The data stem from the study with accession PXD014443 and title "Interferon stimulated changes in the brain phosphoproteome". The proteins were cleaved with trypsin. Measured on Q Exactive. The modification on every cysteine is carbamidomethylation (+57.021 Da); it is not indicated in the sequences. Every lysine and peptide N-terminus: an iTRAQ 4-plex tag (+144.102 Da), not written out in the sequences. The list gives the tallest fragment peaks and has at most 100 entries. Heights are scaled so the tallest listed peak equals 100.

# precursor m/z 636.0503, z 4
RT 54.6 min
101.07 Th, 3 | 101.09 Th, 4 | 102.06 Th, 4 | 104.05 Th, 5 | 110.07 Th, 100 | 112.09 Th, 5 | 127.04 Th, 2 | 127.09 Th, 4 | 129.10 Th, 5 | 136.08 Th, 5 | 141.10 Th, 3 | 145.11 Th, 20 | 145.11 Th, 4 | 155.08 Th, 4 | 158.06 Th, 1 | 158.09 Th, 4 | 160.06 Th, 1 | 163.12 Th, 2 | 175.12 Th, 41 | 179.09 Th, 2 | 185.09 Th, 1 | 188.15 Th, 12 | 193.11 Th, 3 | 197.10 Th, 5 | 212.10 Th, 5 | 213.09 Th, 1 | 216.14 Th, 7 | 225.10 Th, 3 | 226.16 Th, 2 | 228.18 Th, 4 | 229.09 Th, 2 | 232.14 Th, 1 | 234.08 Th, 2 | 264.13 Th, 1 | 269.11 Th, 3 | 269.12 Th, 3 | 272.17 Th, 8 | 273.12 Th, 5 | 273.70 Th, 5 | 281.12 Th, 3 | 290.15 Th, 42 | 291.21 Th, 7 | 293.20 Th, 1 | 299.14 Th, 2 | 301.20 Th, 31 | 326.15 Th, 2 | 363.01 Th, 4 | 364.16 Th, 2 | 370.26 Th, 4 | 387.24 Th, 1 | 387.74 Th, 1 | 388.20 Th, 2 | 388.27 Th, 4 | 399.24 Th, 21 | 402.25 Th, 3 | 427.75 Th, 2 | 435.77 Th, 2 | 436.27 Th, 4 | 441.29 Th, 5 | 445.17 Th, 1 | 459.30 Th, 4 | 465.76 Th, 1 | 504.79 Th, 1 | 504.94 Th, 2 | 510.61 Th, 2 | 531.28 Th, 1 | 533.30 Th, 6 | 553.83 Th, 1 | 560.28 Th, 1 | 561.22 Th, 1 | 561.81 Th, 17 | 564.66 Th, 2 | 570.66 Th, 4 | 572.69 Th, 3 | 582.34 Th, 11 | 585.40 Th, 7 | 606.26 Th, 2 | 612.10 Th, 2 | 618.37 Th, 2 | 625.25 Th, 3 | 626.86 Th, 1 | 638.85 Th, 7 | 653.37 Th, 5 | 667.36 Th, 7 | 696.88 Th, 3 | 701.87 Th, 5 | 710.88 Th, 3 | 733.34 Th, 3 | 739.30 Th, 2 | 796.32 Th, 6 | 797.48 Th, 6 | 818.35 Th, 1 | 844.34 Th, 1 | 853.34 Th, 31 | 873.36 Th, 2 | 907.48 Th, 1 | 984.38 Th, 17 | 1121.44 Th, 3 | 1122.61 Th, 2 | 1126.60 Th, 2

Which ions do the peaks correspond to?
175.12 = y1 +R; 290.15 = y2 +D; 625.25 = y5 +YGD; 739.30 = y6 +N; 796.32 = y7 +G; 853.34 = y8 +G; 984.38 = y9 +M; 1121.44 = y10 +H; 561.22 = y10^2+; 844.34 = y18^2+; 216.14 = b1 +A; 585.40 = b3 +PK; 293.20 = b3^2+; 797.48 = b5 +PD; 399.24 = b5^2+; 427.75 = b6^2+ +G; 504.79 = b8^2+ +PG; 533.30 = b9^2+ +G; 1122.61 = b10 +G; 561.81 = b10^2+; 638.85 = b12^2+ +PG; 667.36 = b13^2+ +G; 710.88 = b14^2+ +S; 158.09 = y1-17; 273.12 = y2-17; 445.17 = y4-17; 701.87 = b14-18^2+; 188.15 = a1; 127.09 = internal GP-28; 155.08 = internal GP; 185.09 = internal PD-28; 197.10 = internal SH-28; 212.10 = internal GPG; 213.09 = internal PD; 225.10 = internal SH; 229.09 = internal GGN; 269.11 = internal HM; 269.12 = internal GPGG; 299.14 = internal PGGS; 370.26 = internal PK; 582.34 = internal PKPD; 104.05 = imm M; 110.07 = imm H; 112.09 = imm R-17; 136.08 = imm Y; 145.11 = cleaved tag

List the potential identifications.
APKPDGPGGGPGGSHMGGNYGDDR (prob. 0.99)

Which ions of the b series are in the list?
b1, b3, b5, b6, b8, b9, b10, b12, b13 and b14.

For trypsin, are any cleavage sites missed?
None present.

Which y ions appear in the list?
y1, y2, y5, y6, y7, y8, y9, y10 and y18.